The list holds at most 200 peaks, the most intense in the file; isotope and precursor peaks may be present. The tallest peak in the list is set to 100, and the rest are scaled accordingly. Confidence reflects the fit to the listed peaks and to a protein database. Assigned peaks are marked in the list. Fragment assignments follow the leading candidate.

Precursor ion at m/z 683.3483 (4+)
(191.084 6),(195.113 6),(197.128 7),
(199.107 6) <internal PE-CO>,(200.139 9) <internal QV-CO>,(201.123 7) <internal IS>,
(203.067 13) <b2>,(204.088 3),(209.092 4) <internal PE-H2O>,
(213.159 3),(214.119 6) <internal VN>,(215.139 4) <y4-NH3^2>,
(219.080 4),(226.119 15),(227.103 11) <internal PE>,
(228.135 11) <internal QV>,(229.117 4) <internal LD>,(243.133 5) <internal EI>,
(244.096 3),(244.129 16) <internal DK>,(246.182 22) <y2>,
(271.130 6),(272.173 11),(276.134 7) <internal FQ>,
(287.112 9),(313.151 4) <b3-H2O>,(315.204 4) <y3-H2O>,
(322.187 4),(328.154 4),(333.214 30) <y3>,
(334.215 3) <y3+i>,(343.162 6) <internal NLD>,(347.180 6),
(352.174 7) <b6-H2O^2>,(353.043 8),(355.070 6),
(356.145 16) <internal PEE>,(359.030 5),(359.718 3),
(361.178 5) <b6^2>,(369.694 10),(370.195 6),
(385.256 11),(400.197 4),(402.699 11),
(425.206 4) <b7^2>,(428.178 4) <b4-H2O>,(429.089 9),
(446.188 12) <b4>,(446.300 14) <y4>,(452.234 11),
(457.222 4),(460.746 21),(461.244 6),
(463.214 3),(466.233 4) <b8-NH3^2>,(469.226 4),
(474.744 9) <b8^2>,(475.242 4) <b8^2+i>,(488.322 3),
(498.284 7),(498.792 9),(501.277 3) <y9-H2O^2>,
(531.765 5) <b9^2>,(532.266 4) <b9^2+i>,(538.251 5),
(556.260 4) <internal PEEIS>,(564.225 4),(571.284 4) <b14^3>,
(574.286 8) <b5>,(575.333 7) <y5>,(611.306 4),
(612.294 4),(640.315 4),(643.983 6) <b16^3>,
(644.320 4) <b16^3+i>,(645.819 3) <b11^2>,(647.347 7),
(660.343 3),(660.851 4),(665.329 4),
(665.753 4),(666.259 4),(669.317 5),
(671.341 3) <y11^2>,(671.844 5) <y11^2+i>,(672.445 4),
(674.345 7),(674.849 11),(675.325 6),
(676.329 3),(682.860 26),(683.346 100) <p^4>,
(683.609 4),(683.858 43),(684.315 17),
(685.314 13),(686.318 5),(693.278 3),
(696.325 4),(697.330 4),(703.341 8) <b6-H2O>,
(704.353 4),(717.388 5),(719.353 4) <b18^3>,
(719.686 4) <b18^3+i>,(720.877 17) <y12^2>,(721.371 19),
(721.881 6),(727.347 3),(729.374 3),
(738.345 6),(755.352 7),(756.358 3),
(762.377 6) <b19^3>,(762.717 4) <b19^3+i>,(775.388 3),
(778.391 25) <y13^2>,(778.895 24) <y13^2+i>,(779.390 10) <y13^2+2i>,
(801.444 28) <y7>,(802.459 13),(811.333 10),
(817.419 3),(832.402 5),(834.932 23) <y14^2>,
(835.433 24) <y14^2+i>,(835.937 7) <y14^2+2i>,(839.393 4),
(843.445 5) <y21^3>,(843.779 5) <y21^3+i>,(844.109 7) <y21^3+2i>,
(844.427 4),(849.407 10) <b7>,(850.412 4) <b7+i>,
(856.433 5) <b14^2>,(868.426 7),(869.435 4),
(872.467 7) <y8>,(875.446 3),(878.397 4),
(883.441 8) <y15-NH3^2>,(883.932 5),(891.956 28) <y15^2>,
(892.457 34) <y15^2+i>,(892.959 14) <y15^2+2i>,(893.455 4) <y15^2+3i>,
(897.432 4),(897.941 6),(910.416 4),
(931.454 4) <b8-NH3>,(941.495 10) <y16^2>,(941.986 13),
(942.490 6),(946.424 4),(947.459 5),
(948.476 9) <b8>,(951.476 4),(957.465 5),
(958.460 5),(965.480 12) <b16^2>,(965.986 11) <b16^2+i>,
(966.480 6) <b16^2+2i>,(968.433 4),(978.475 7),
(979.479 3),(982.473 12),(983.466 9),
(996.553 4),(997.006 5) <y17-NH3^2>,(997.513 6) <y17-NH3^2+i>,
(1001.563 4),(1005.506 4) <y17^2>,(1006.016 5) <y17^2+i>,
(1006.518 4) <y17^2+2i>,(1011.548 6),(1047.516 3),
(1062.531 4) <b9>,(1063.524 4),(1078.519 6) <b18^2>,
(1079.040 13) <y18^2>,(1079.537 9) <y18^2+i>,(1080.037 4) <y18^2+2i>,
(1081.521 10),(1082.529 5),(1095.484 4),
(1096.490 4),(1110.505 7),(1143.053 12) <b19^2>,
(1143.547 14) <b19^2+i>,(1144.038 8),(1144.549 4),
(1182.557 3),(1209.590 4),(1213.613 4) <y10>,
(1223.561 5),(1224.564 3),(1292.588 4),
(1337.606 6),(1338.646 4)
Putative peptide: SDKDKFQVNLDVQH[Carbamidomethyl]FAPEEISVK, more likely than not, 70%; or something unlisted, less likely, 30%
Measured neutral mass: 2729.364 Da

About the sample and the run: The sample was prepared from Bombyx mori. The sample: material: whole animal; time: egg, freshly laid (white); stage: egg. Enzyme used for proteolysis: trypsin. Mass spectrometer: Orbitrap Exploris 480. Fragmentation method: HCD.